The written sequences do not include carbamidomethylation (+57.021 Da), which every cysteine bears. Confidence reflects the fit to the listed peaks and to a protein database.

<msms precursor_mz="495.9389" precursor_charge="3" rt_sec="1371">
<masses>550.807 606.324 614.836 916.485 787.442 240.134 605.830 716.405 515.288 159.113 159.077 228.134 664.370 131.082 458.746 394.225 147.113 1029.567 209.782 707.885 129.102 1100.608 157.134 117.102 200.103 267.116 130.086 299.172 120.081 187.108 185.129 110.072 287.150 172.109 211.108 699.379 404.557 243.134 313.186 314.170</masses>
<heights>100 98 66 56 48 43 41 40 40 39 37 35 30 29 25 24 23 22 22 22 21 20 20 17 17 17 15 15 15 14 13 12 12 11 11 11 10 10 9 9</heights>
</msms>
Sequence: ASVQALEAGQRVEK
Assignment confidence: very high, 99%
Modified residues: none | Calculated monoisotopic mass: 1484.7947 Da | Error: +0.1 ppm | Intensity explained: 89% | Observed mass: 1484.795 Da
Matched peaks: 129.10 [y1-H2O] | 130.09 [y1-NH3] | 131.08 [a2] | 147.11 [y1] | 157.13 [internal AL-CO] | 159.08 [b2] | 159.11 [internal SV-CO] | 172.11 [internal QA-CO] | 185.13 [internal AL] | 187.11 [internal SV] | 200.10 [internal QA] | 228.13 [internal VQ] | 240.13 [b3-H2O] | 243.13 [internal LE] | 299.17 [internal VQA] | 313.19 [internal QAL] | 314.17 [internal ALE] | 394.23 [y7++] | 458.75 [y8++] | 515.29 [y9++] | 550.81 [y10++] | 605.83 [b12++] | 606.32 [y11-NH3++] | 614.84 [y11++] | 664.37 [y12++] | 707.89 [y13++] | 716.41 [y6] | 787.44 [y7] | 916.49 [y8] | 1029.57 [y9] | 1100.61 [y10]

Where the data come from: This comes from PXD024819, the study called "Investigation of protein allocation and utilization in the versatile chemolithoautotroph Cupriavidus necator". The sample material stems from Cupriavidus necator H16. Recorded for this sample: strain: H16 (DSM 428); genome: GCA_000009285.2; material: whole cells; setting: chemostat steady state; medium: minimal medium, ammonium limitation (fructose carbon source); dilution rate: 0.20 per hour. Digestion was done with trypsin. Fragmentation was carried out by HCD, with Q Exactive HF as the instrument.